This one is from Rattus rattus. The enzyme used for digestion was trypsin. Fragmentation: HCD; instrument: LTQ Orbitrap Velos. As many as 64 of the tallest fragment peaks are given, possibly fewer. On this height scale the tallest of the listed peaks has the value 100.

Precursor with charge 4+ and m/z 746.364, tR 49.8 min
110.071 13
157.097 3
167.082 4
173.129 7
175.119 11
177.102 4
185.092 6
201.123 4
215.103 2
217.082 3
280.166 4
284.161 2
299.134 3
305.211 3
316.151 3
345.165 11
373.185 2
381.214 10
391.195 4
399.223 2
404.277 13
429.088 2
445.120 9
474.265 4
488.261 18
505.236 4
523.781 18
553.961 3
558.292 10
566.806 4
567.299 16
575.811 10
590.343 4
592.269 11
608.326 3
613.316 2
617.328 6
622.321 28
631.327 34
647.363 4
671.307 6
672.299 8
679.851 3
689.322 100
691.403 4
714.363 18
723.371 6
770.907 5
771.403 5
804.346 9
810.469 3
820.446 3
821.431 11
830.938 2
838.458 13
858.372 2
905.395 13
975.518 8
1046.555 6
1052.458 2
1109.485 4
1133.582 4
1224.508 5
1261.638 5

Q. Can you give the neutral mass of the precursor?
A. 2981.427 Da, the result of (m/z minus 1.00728) times 4.

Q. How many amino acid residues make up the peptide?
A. Number of residues: 25.

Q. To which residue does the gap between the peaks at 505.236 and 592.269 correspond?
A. Measured gap 87.033 versus residue mass 87.032: a match to serine (S).

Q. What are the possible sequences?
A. [iTRAQ8plex]-VGETFHASQPSLTVDGFTDPSNSER
Est. probability: 99%

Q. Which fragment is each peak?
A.
immonium H 110.071
internal PS-CO 157.097
internal PS-H2O 167.082
internal SL-CO 173.129
y1 175.119
internal PS 185.092
internal SL 201.123
internal VD 215.103
internal TD 217.082
internal PSN 299.134
intact tag 305.211
internal TVD 316.151
y6^2 345.165
y3-H2O 373.185
y3 391.195
internal PSLT 399.223
b1 404.277
b6^2 488.261
y4 505.236
b7^2 523.781
b8-H2O^2 558.292
b8^2 567.299
b3 590.343
y5 592.269
internal PSLTVD 613.316
b9-H2O^2 622.321
b9^2 631.327
y6-H2O 671.307
y6-NH3 672.299
b10^2 679.851
y6 689.322
b11-H2O^2 714.363
b11^2 723.371
b12-H2O^2 770.907
b12-NH3^2 771.403
y7 804.346
a5 810.469
b5-H2O 820.446
b13-H2O^2 821.431
b5 838.458
y8 905.395
b6 975.518
b7 1046.555
y9 1052.458
y10 1109.485
b8 1133.582
y11 1224.508
b9 1261.638

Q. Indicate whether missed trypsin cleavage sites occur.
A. None were missed.

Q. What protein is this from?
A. Mothers against decapentaplegic homolog 2 (Smad2, O70436, Rattus norvegicus), residues 286 to 310.

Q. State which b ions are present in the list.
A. b1, b3, b5, b6, b7, b8, b9, b10 and b11.

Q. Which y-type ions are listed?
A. y1, y3, y4, y5, y6, y7, y8, y9, y10 and y11.